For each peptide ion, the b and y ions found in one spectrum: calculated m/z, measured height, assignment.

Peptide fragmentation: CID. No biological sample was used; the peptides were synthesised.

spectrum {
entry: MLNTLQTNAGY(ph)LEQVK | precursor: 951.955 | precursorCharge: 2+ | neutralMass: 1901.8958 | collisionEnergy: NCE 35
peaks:
359.175 5 b3
374.240 6 y3
460.222 9 b4
503.282 12 y4
573.307 16 b5
616.366 28 y5
665.806 1 y11^2
701.365 13 b6
722.348 4 y12^2
772.871 4 y13^2
802.413 11 b7
829.893 15 y14^2
859.396 18 y6
886.435 6 y15^2
916.456 83 b8
987.493 58 b9
1044.514 5 b10
1101.498 60 y9
1202.545 100 y10
1287.544 14 b11
1330.604 14 y11
1400.628 9 b12
1443.688 18 y12
1529.671 8 b13
1544.736 12 y13
1657.729 5 b14
1658.779 4 y14
1756.798 7 b15
}

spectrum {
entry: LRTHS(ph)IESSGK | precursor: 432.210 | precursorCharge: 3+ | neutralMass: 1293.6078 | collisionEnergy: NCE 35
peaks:
147.113 3 y1
186.124 2 b3^2
204.134 3 y2
254.124 1 y5^2
254.653 31 b4^2
270.192 4 b2
291.166 4 y3
310.666 1 y6^2
338.152 11 b5^2
371.240 14 b3
378.198 28 y4
394.165 100 y7^2
459.216 21 b7^2
462.695 5 y8^2
502.732 5 b8^2
507.241 47 y5
508.299 38 b4
513.219 9 y9^2
546.248 2 b9^2
574.758 7 b10^2
591.269 4 y10^2
620.325 16 y6
787.323 8 y7
788.381 3 b6
}

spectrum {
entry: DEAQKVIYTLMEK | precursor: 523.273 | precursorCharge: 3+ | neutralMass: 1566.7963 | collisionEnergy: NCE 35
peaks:
245.077 18 b2
260.644 1 y4^2
276.155 3 y2
286.637 1 b5^2
311.167 5 y5^2
316.114 5 b3
336.172 6 b6^2
392.714 34 b7^2
407.196 12 y3
444.173 7 b4
449.241 11 y7^2
474.245 11 b8^2
498.775 7 y8^2
562.823 7 y9^2
572.267 11 b5
581.311 7 b10^2
621.328 33 y5
626.852 13 y10^2
646.831 3 b11^2
662.371 100 y11^2
671.336 43 b6
711.353 6 b12^2
726.892 2 y12^2
784.391 59 y6
897.475 8 y7
947.483 2 b8
}

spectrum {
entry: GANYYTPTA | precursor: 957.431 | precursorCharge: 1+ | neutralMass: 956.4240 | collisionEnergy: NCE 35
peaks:
288.155 3 y3
389.203 14 y4
406.172 1 b4
552.266 9 y5
569.235 6 b5
670.283 100 b6
715.330 3 y6
829.373 4 y7
868.384 11 b8
900.410 1 y8
}

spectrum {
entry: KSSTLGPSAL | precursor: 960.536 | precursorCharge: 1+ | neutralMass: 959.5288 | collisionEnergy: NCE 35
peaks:
387.224 10 y4
404.214 1 b4
444.245 15 y5
517.298 24 b5
557.329 17 y6
574.320 27 b6
658.377 8 y7
671.372 4 b7
745.409 9 y8
758.404 18 b8
829.441 100 b9
832.441 11 y9
}